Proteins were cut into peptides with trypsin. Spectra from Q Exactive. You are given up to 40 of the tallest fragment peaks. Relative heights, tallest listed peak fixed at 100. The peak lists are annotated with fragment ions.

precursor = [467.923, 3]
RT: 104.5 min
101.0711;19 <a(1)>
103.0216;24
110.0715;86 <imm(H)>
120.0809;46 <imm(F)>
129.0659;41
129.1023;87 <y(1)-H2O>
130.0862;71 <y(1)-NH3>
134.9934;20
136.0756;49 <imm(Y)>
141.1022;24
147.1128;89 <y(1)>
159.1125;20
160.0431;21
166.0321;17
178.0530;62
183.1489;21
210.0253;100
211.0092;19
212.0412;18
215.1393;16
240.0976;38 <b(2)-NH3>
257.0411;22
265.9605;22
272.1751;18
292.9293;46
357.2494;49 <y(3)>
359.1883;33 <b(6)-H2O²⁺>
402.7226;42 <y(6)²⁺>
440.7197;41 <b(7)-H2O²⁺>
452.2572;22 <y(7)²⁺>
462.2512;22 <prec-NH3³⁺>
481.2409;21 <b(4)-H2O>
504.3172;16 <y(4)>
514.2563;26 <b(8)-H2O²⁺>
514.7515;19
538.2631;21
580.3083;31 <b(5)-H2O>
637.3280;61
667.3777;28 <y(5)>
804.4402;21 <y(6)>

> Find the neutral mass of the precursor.
First m/z − 1.00728, then × 3: 1400.747 Da.

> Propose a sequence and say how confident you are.
QQEIVHYFPIK
Certainty: 99%

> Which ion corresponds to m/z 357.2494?
At m/z 357.2494 the ion is y(3), which denotes the last 3 residues (PIK), charge 1+.

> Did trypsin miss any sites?
None.

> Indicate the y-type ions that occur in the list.
y1, y3, y4, y5, y6 and y7.

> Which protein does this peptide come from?
Transcription initiation factor TFIID subunit 2 (Taf2, Q24325), residues 429 to 439.